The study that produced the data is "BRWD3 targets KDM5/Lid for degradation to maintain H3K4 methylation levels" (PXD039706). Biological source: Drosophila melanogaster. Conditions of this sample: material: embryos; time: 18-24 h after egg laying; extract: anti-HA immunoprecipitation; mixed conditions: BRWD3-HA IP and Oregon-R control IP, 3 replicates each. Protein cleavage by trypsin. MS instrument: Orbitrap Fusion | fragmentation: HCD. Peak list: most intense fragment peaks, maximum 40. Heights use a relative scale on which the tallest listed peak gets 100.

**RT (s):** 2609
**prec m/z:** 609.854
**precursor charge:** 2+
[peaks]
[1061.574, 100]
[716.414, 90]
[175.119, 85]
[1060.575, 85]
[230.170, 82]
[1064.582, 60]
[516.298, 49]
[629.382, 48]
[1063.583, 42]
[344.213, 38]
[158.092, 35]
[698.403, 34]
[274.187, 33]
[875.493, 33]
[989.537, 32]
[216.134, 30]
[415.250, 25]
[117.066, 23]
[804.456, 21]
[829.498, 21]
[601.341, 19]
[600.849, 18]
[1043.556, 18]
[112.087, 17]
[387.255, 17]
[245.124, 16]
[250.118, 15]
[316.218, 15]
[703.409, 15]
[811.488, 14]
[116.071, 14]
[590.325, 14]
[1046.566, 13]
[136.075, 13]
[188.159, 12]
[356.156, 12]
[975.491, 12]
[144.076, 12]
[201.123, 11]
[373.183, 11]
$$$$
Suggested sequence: [TMT6plex]-NATLSLQSR (prob. 99%)
Theoretical neutral mass: 1217.6931 Da
Bond coverage: 7 of 8
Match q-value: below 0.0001
Protein match: 26S proteasome non-ATPase regulatory subunit 1 (Rpn2, Q9V3P6)
Location: 759-767
Species: Drosophila melanogaster
Observed mass: 1217.693 Da
Order taken from the database: Q7-S8
Ion assignments: imm. R-NH3 at 112.087; y1-NH3 at 158.092; y1 at 175.119; int. LS at 201.123; whole tag at 230.170; y2-NH3 at 245.124; a1 at 316.218; b1 at 344.213; y3-NH3 at 373.183; a2 at 387.255; b2 at 415.250; b3 at 516.298; y5 at 590.325; p-H2O²⁺ at 600.849; p-NH3²⁺ at 601.341; b4 at 629.382; b5-H2O at 698.403; y6 at 703.409; b5 at 716.414; y7 at 804.456; b6-H2O at 811.488; b6 at 829.498; y8 at 875.493